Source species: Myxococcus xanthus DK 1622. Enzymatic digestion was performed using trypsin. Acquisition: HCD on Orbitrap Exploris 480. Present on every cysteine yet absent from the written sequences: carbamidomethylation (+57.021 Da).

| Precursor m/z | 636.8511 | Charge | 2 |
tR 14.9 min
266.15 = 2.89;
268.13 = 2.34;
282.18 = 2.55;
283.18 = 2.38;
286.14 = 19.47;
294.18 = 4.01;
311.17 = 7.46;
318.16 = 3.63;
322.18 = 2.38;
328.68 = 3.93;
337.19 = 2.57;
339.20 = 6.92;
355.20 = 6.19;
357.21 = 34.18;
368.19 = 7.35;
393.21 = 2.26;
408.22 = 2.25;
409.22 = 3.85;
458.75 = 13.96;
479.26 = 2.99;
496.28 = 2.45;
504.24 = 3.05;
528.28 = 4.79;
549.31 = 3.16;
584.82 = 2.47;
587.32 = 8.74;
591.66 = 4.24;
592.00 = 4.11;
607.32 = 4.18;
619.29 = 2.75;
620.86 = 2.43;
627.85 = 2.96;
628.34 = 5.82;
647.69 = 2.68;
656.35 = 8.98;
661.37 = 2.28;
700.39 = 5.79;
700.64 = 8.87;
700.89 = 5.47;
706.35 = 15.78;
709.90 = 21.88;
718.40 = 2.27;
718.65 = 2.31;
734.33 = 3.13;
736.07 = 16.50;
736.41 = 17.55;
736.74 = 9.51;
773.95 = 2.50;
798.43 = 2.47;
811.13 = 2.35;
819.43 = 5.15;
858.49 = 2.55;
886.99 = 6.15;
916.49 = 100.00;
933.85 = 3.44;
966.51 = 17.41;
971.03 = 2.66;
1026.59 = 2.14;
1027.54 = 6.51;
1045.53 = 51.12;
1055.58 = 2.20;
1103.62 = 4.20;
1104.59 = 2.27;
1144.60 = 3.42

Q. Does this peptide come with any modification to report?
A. Negative.

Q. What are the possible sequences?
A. VKEPIAPEYAR
Confidence in the match: very high
Alternatives: none close

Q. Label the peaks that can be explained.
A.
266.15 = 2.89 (n/a);
268.13 = 2.34 (n/a);
282.18 = 2.55 (int. PIA);
283.18 = 2.38 (n/a);
286.14 = 19.47 (n/a);
294.18 = 4.01 (n/a);
311.17 = 7.46 (n/a);
318.16 = 3.63 (y5++);
322.18 = 2.38 (n/a);
328.68 = 3.93 (n/a);
337.19 = 2.57 (int. KEP-H2O);
339.20 = 6.92 (b3-H2O+);
355.20 = 6.19 (int. KEP);
357.21 = 34.18 (b3+);
368.19 = 7.35 (n/a);
393.21 = 2.26 (n/a);
408.22 = 2.25 (n/a);
409.22 = 3.85 (y3+);
458.75 = 13.96 (y8++);
479.26 = 2.99 (n/a);
496.28 = 2.45 (n/a);
504.24 = 3.05 (n/a);
528.28 = 4.79 (n/a);
549.31 = 3.16 (n/a);
584.82 = 2.47 (n/a);
587.32 = 8.74 (y10++);
591.66 = 4.24 (n/a);
592.00 = 4.11 (n/a);
607.32 = 4.18 (n/a);
619.29 = 2.75 (n/a);
620.86 = 2.43 (n/a);
627.85 = 2.96 (precursor-H2O++);
628.34 = 5.82 (precursor-NH3++);
647.69 = 2.68 (n/a);
656.35 = 8.98 (n/a);
661.37 = 2.28 (n/a);
700.39 = 5.79 (n/a);
700.64 = 8.87 (n/a);
700.89 = 5.47 (n/a);
706.35 = 15.78 (y6+);
709.90 = 21.88 (n/a);
718.40 = 2.27 (n/a);
718.65 = 2.31 (n/a);
734.33 = 3.13 (n/a);
736.07 = 16.50 (n/a);
736.41 = 17.55 (n/a);
736.74 = 9.51 (n/a);
773.95 = 2.50 (n/a);
798.43 = 2.47 (n/a);
811.13 = 2.35 (n/a);
819.43 = 5.15 (y7+);
858.49 = 2.55 (n/a);
886.99 = 6.15 (n/a);
916.49 = 100.00 (y8+);
933.85 = 3.44 (n/a);
966.51 = 17.41 (n/a);
971.03 = 2.66 (n/a);
1026.59 = 2.14 (n/a);
1027.54 = 6.51 (b9+);
1045.53 = 51.12 (y9+);
1055.58 = 2.20 (n/a);
1103.62 = 4.20 (n/a);
1104.59 = 2.27 (n/a);
1144.60 = 3.42 (n/a)

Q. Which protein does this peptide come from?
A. Alanine dehydrogenase (ald, Q1D4V2), residues 74 to 84.

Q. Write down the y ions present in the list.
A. y3, y5, y6, y7, y8, y9 and y10.